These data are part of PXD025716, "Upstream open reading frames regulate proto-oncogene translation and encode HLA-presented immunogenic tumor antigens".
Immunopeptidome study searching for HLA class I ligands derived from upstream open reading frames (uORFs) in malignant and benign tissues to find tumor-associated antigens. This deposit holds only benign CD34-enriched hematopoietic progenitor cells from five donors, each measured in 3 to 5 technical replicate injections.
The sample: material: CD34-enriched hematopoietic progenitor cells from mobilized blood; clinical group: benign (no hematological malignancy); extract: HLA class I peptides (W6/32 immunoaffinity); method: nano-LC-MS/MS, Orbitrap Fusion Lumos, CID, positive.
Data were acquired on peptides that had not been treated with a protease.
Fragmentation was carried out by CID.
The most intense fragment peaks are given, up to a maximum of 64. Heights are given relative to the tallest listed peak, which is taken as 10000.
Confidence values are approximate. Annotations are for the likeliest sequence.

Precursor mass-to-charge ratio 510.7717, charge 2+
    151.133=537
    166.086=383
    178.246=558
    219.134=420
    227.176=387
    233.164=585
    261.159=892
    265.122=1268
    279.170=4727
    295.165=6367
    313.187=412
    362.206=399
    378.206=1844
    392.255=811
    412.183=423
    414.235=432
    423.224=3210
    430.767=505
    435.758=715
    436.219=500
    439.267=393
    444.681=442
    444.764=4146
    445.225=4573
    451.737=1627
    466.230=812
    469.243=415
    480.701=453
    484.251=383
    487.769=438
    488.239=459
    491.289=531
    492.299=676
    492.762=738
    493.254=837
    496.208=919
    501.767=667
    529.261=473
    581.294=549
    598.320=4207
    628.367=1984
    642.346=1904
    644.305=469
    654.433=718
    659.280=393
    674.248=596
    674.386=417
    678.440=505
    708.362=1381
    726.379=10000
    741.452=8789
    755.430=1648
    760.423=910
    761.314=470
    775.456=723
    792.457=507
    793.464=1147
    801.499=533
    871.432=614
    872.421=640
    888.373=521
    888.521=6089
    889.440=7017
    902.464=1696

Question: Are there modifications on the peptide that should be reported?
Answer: Nope.

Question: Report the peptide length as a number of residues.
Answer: 9 residues.

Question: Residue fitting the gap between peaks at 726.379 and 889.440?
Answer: Observed difference: 163.061. Matching residue: tyrosine (Y). Residue mass: 163.063.

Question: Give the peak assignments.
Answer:
295.165	y2 +YI
423.224	y3 +Q
708.362	y6 +DGL
313.187	b3 +QLA
598.320	b6 +DGL
726.379	b7 +Q
889.440	b8 +Y
581.294	b6-NH3
871.432	b8-H2O
872.421	b8-NH3
501.767	prec-H2O(2+)

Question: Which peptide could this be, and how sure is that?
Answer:
1. QLADGLQYI, 98%
Looks chimeric with: ALSEQILM(ox)V (2+), giving y2 265.122, y3 378.206, y4 491.289, b5 529.261, b6 642.346, b7 755.430, b8 902.464